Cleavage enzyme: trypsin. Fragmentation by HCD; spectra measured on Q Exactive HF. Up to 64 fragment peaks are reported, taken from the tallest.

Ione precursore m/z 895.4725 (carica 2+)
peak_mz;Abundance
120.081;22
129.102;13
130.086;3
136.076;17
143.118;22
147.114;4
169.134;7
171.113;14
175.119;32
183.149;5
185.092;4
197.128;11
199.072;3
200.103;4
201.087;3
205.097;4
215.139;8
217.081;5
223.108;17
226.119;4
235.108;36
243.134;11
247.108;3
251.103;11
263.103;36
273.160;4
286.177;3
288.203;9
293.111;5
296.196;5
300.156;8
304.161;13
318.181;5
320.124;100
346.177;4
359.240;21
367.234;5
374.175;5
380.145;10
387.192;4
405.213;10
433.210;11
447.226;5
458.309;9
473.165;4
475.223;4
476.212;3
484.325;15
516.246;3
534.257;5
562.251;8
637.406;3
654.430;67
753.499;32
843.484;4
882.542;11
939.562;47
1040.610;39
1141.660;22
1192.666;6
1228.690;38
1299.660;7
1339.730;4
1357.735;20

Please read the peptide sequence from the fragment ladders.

For the precursor at m/z 895.4725 in charge state 2+, the neutral mass is 1788.930 Da.

Reading the y ions from the C-terminus, with water plus a proton (19.018) as the start:
y1 175.119: +156.101 = R
y2 288.203: +113.084 = L/I
y3 359.240: +71.037 = A
y4 458.309: +99.069 = V
y6 654.430: +196.121 = possibly P + V (order not shown)
y7 753.499: +99.069 = V
y8 882.542: +129.043 = E
y9 939.562: +57.020 = G
y10 1040.610: +101.048 = T
y11 1141.660: +101.050 = T
y12 1228.690: +87.030 = S
y13 1357.735: +129.045 = E
From the end of the y ladder to the whole peptide (MH+): 432.20 = an unassigned stretch

Reading the b ions from the N-terminus, with a proton (1.007) as the start:
b2 263.103: +262.096 = possibly D + F, or M + M (order not shown)
b3 320.124: +57.021 = G
b4 433.210: +113.086 = L/I
b5 562.251: +129.041 = E

These singly charged ions give only part of the sequence: <262.096>GLESTTGEV<196.121>VALR. Each L may be isoleucine.

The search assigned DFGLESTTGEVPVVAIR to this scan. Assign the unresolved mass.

262.096: DF, 262.095 by calculation
196.121: PV, 196.121 by calculation
The peptide's calculated mass is 1788.926 Da.

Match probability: 99%
Annotated peaks: 120.08: F immonium; 143.12: int GL-CO; 169.13: int VP-CO; 171.11: int GL; 175.12: y1; 197.13: int VP; 199.07: int ES-H2O; 205.10: int FG; 215.14: int LE-CO; 217.08: int ES; 235.11: a2; 243.13: int LE; 263.10: b2; 288.20: y2; 296.20: int VPV; 300.16: int GLE; 318.18: int FGL; 320.12: b3; 359.24: y3; 367.23: int PVVA; 405.21: a4; 433.21: b4; 447.23: int FGLE; 458.31: y4; 534.26: a5; 562.25: b5; 637.41: y6-NH3; 654.43: y6; 753.50: y7; 882.54: y8; 939.56: y9; 1040.61: y10; 1141.66: y11; 1228.69: y12; 1339.73: y13-H2O; 1357.74: y13